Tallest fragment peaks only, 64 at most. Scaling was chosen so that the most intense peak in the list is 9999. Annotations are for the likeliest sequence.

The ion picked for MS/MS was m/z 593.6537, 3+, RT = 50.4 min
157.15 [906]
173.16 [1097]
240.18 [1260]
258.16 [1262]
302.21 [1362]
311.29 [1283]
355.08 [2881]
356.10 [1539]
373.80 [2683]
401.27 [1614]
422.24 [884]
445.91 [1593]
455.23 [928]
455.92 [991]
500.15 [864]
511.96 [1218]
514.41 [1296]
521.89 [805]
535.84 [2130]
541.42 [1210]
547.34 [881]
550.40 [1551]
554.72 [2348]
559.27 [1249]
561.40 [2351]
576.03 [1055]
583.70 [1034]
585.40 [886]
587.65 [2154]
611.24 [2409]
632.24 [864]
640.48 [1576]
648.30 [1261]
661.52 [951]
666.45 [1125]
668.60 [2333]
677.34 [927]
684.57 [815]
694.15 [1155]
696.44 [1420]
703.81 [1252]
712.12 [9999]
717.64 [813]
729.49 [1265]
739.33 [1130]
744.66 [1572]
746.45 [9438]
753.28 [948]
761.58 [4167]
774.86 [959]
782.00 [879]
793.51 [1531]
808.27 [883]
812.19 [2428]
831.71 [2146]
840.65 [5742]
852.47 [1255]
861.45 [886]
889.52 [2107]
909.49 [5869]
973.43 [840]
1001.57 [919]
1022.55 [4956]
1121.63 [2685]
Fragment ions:
- b2, 157.15
- b3-H2O, 240.18
- b3, 258.16
- y6(2+), 373.80
- y3, 422.24
- y7(2+), 455.23
- y8(2+), 511.96
- y4, 550.40
- b6, 559.27
- y9(2+), 561.40
- y11(2+), 668.60
- y12(2+), 712.12
- y6, 746.45
- y13(2+), 761.58
- y14(2+), 812.19
- y15(2+), 840.65
- b9-H2O, 852.47
- y7, 909.49
- y8, 1022.55
- y9, 1121.63
Leading candidate: VGTVSDVVLYPVKSC[+57.0215]R
Probability: 0.99
PTMs: carbamidomethylation on C15 | Calculated mass: 1777.9397 Da | Precursor mass error: -0.2 ppm | Share of listed intensity explained: 52% | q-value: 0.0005 | Order not fixed by the main ion series: P11-V12, S14-R16

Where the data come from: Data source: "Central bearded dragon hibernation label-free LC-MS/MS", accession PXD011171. Biological source: Pogona vitticeps. Enzymatic digestion was performed using trypsin. Instrument = Orbitrap Fusion Lumos. MS2 resolution: low (0.5 m/z tolerance).